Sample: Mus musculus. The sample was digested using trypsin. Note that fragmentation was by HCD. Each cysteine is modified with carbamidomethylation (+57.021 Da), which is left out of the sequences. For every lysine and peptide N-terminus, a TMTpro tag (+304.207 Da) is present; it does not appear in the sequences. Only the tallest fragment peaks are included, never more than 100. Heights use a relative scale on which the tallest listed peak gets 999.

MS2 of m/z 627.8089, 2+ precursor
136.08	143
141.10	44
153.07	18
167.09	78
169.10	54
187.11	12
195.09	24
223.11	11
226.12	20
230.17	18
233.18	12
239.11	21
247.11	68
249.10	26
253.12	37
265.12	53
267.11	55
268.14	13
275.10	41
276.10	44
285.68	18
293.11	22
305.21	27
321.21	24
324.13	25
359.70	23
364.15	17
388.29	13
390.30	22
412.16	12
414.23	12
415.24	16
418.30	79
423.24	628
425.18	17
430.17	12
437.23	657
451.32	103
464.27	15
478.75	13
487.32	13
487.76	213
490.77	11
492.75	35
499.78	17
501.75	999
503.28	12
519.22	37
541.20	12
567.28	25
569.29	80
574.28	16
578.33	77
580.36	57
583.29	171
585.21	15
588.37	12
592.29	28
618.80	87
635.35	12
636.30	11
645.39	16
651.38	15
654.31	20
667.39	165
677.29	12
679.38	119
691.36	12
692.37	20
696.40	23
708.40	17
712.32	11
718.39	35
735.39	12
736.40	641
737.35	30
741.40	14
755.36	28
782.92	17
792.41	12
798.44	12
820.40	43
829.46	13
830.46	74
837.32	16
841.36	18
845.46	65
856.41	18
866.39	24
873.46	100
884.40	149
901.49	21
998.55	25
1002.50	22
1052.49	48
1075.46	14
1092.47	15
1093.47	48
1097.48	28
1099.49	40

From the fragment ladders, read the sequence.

Precursor (2+) at m/z 627.8089: neutral mass 1253.603 Da.

The y ladder begins at 19.018 (water plus a proton) and is read from the C-terminus:
y2 253.12: +234.10 = a gap that could be A + Y, or F + S, or H + P
y4 519.22: +266.10 = a gap that could be E + H
y6 677.29: +158.07 = a gap that could be A + S, or G + T
y7 837.32: +160.03 = C(+57.02)
The whole peptide (MH+) lies 417.29 above the last y ion, matching L/I with the terminal +304.21

b fragments, read from the N-terminus, starting with one proton (1.007):
b1 418.30: +417.29 = L/I with the terminal +304.21
b2 578.33: +160.03 = C(+57.02)
b3 679.38: +101.05 = T
b4 736.40: +57.02 = G
b5 873.46: +137.06 = H
b6 1002.50: +129.04 = E
From the end of the b ladder to the whole peptide (MH+, less water): 234.10 = a gap that could be A + Y, or F + S, or H + P

Putting the steps together: LCTGHE[234.10]. This is not a full sequence. Each L may be isoleucine.

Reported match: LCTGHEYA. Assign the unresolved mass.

234.10 = YA (calculated 234.100)
Total: 1253.604 Da calculated, 1253.603 Da from the precursor.

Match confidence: 99%
Labelled peaks:
imm. Y 136.08
GH-CO internal 167.09
GH internal 195.09
HE-CO internal 239.11
HE-H2O internal 249.10
y2 253.12
EY-CO internal 265.12
HE internal 267.11
EY-H2O internal 275.10
EY internal 293.11
intact tag 305.21
GHE internal 324.13
y3-H2O 364.15
a1 390.30
HEY-H2O internal 412.16
b1 418.30
TGHE internal 425.18
HEY internal 430.17
b5++ 437.23
b6-H2O++ 492.75
b6++ 501.75
y4 519.22
b7-H2O++ 574.28
b2 578.33
b7++ 583.29
parent-H2O++ 618.80
a3 651.38
y6 677.29
b3 679.38
a4 708.40
b4-H2O 718.39
b4 736.40
y7 837.32
a5 845.46
b5 873.46
b6 1002.50